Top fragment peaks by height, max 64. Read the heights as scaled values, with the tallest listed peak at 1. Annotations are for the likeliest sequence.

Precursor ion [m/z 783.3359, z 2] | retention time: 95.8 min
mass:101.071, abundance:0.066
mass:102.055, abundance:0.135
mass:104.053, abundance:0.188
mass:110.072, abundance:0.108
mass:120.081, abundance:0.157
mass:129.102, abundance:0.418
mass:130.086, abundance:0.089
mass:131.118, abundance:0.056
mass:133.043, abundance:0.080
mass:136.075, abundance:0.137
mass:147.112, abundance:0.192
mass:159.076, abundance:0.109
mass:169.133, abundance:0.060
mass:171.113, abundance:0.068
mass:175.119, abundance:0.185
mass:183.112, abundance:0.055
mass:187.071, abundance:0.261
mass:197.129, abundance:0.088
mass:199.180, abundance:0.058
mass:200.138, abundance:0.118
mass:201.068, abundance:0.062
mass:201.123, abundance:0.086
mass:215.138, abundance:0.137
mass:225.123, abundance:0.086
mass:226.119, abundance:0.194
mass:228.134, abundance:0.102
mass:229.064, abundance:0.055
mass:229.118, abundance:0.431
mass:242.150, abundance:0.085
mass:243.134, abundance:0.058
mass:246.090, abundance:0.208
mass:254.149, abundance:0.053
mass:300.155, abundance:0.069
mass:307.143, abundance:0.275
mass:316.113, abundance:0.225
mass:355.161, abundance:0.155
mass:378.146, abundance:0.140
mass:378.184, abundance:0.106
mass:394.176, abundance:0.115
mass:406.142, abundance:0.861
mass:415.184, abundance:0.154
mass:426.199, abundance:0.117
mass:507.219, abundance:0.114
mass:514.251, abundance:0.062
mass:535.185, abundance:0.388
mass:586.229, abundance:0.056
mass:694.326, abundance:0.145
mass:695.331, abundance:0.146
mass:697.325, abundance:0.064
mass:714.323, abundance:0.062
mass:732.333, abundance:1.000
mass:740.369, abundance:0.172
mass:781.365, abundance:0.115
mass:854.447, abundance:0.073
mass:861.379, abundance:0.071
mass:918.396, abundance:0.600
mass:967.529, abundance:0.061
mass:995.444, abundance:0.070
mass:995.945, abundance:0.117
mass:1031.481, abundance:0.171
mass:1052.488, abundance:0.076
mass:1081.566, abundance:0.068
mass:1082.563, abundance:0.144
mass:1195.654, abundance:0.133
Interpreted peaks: {"y6+": 732.33, "b3+": 406.14, "y8+": 918.40, "internal VE": 229.12, "y1-H2O+": 129.10, "b4+": 535.19, "y2+": 307.14, "internal GE": 187.07, "internal PQ": 226.12, "y1+": 147.11, "y9+": 1031.48, "internal EPQ": 355.16, "a3+": 378.15, "imm. Y": 136.08, "internal EL-CO": 215.14, "imm. E": 102.06, "internal PQEA": 426.20, "y4+": 507.22, "internal GE-CO": 159.08, "y3+": 378.18, "y1-NH3+": 130.09, "internal VE-CO": 201.12, "internal EL-H2O": 225.12, "imm. C(cam)": 133.04, "y7+": 861.38, "internal ELG": 300.16, "internal LG": 171.11, "imm. Q": 101.07, "y6-H2O+": 714.32, "internal EL": 243.13, "internal PQEAC[Carbamidomethyl]": 586.23}
Best candidate: C[Pyro-carbamidomethyl]YVELGEPQEAC[Carbamidomethyl]K (70%)
Observed mass: 1564.657 Da

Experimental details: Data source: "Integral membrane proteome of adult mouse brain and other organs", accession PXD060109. Biological source: Mus musculus. Experimental condition: genotype: wild type; material: lung; extract: integral membrane fraction (carbonate-extracted); time: adult. The peptides result from digestion with trypsin.